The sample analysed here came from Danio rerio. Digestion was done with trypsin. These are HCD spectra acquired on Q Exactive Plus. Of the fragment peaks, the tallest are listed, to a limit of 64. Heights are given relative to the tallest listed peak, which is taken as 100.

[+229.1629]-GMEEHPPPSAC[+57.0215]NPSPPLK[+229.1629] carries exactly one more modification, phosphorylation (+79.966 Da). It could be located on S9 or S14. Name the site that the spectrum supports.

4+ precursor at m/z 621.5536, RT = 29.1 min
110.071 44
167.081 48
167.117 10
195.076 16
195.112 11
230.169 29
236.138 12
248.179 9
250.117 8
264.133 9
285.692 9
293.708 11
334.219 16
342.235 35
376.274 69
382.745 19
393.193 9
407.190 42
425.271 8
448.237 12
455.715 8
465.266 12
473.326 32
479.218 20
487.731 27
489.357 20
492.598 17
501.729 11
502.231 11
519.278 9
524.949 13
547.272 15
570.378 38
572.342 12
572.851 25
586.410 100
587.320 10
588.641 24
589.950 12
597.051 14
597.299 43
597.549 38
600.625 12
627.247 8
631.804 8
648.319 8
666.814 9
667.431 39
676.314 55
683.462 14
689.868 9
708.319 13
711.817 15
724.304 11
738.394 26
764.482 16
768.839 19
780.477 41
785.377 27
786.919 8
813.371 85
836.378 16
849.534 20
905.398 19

The modification is placed on S14, which gives [+229.1629]-GMEEHPPPSAC[+57.0215]NPS[+79.9663]PPLK[+229.1629]. When tested against b10++ at 631.804, b11++ at 711.817 and b12++ at 768.839, the placement at S14 holds and the placement at S9 does not.

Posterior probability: 99%
Peak identities:
586.41,y3
813.37,b5
376.27,y1
676.31,b4
110.07,imm(H)
407.19,b5++
342.24,y4++
230.17,cleaved tag
785.38,a5
738.39,y12-H3PO4++
849.53,y6-H3PO4
489.36,y2
768.84,b12++
547.27,b3
711.82,b11++
683.46,y4
597.05,p-H3PO4++++
293.71,y3++
195.11,int. PP
167.12,int. PP-CO
519.28,a3
689.87,y11-H3PO4++
455.72,b6++
648.32,a4
631.80,b10++
425.27,y6-H3PO4++
786.92,y13-H3PO4++